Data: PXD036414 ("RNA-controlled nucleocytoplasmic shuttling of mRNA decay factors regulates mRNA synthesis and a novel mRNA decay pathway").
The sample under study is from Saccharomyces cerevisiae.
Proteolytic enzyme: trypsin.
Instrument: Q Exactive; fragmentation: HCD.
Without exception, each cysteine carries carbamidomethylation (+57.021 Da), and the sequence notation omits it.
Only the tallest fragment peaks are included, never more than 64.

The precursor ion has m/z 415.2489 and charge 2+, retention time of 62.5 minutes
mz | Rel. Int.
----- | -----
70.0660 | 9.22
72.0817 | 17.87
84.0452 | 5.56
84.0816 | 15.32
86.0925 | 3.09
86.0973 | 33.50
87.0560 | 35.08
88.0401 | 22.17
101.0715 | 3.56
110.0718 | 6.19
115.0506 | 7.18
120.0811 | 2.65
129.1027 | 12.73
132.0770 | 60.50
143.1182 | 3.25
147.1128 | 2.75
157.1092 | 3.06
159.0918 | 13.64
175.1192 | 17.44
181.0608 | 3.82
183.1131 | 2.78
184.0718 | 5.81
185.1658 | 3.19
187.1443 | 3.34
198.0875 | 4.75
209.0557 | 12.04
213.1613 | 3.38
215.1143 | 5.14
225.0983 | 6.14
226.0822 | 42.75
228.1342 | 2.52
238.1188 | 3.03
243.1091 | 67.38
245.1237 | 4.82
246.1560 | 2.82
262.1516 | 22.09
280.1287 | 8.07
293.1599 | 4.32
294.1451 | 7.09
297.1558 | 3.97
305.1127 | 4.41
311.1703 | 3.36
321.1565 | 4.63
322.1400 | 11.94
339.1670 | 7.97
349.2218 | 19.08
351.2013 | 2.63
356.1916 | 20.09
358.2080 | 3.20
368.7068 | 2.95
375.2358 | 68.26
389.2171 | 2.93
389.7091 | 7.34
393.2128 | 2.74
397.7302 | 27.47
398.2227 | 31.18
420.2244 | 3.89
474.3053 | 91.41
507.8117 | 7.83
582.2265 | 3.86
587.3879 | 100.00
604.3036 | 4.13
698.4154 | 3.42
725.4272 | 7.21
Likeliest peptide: NQLVISR
Posterior probability: 0.99
Formula: C35H64N12O11 | Matched intensity: 62% | Cleavages seen: 5 of 6 | Protein match: RNA polymerase-associated protein CTR9 (CTR9, P89105) | Observed mass: 828.483 Da
Ions assigned:
mz,ion
72.0817,Imm-V
84.0452,Imm-Q-NH3
86.0973,Imm-L/I
87.0560,a1
101.0715,Imm-Q
157.1092,y1-H2O
175.1192,y1
185.1658,int LV-CO
213.1613,int LV
215.1143,a2
225.0983,b2-H2O
226.0822,b2-NH3
243.1091,b2
245.1237,y2-NH3
262.1516,y2
339.1670,b3-NH3
349.2218,y6-H2O++
356.1916,b3
358.2080,y3-NH3
375.2358,y3
474.3053,y4
587.3879,y5
698.4154,y6-NH3